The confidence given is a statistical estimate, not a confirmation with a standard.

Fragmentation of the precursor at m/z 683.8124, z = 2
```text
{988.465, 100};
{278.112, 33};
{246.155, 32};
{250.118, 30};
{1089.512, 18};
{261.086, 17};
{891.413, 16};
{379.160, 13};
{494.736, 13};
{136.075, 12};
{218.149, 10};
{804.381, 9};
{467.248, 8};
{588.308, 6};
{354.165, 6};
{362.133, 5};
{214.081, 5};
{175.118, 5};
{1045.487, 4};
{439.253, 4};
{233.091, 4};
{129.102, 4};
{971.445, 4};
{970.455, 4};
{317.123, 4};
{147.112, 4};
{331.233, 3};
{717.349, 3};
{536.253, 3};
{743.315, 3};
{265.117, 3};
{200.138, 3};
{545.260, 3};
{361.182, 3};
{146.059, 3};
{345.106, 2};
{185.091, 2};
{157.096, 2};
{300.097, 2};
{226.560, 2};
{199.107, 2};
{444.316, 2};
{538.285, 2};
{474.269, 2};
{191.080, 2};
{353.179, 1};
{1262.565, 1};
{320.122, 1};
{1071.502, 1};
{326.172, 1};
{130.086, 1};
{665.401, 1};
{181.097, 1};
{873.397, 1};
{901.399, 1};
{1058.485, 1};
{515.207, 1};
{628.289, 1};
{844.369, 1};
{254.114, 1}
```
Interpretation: NYTPSSENIDAR
Chance of being right: 0.99
Formula: C56H87N17O23 | Calculated monoisotopic mass: 1365.6161 Da | Mass error: -4.3 ppm | Bonds covered: 10 of 11 | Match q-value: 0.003 | From protein: Ketoreductase domain-containing protein (Ferpe_0886, H9UBV5) | Residues: 37-48 | Measured neutral mass: 1365.610 Da | Cleavage: one end was not made by the enzyme | Order not shown by the fragments: N1-Y2
Peaks accounted for:
| m/z | ion |
|---|---|
| 175.118 | y1 |
| 246.155 | y2 |
| 361.182 | y3 |
| 474.269 | y4 |
| 588.308 | y5 |
| 717.349 | y6 |
| 804.381 | y7 |
| 891.413 | y8 |
| 988.465 | y9 |
| 494.736 | y9(2+) |
| 1089.512 | y10 |
| 545.260 | y10(2+) |
| 278.112 | b2 |
| 379.160 | b3 |
| 873.397 | y8-18 |
| 970.455 | y9-18 |
| 971.445 | y9-17 |
| 1071.502 | y10-18 |
| 536.253 | y10-18(2+) |
| 261.086 | b2-17 |
| 362.133 | b3-17 |
| 250.118 | a2 |
| 157.096 | int PS-28 |
| 181.097 | int TP-18 |
| 185.091 | int PS |
| 199.107 | int TP |
| 265.117 | int YT |
| 515.207 | int PSSEN |
| 628.289 | int PSSENI |
| 136.075 | imm. Y |

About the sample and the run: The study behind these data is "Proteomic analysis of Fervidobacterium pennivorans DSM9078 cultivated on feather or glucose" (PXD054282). The sample under study is from Fervidobacterium pennivorans DSM 9078. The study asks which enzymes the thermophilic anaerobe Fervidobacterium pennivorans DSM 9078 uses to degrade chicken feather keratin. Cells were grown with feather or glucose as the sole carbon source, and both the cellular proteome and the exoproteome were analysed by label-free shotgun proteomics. The sample: strain: DSM 9078; genome: CP003260. Proteins were proteolysed with trypsin. Spectra were acquired on Orbitrap Exploris 480.